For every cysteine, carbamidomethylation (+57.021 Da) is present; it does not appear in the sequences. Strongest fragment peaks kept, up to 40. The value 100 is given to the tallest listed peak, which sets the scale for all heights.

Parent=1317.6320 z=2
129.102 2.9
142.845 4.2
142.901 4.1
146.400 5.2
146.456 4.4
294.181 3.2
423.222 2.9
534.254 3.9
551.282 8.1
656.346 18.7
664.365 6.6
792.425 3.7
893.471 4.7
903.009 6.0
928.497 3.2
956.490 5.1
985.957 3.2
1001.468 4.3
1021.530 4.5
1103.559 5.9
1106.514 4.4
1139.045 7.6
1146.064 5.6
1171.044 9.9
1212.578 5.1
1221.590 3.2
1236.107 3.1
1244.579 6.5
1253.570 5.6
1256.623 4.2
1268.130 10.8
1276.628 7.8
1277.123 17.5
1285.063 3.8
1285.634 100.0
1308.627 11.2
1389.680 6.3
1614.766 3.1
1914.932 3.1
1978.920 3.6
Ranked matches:
1. KRAGGAN[+0.9840]SNVFSM[+15.9949]FEQTQIQEFK	very likely
Mods: deamidation on N7 and oxidation on M13
Mass error: -1.9 ppm
Intensity explained: 64%
Backbone bonds with an ion: 11 of 22
From protein: Myosin regulatory light chain 2, ventricular/cardiac muscle isoform (MYL2, P10916)
Position in protein: 8-30
Taxon: Homo sapiens
Interpreted peaks: 129.102 [y1-H2O], 294.181 [y2], 423.222 [y3], 534.254 [y4-NH3], 551.282 [y4], 656.346 [b7], 664.365 [y5], 792.425 [y6], 893.471 [y7], 928.497 [a10], 956.490 [b10], 985.957 [b18(2+)], 1021.530 [y8], 1103.559 [b11], 1171.044 [b21(2+)], 1244.579 [b22(2+)], 1285.634 [precursor-CH4SO(2+)], 1308.627 [precursor-H2O(2+)], 1914.932 [y16-CH4SO], 1978.920 [y16]

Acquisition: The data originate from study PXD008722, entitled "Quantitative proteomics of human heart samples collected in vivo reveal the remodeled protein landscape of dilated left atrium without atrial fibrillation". Derived from Homo sapiens. Experimental condition: material: right atrium biopsy; clinical group: mitral valve regurgitation; fraction: 8. The peptides come from proteins digested with trypsin. MS/MS on Q Exactive, fragmentation by HCD.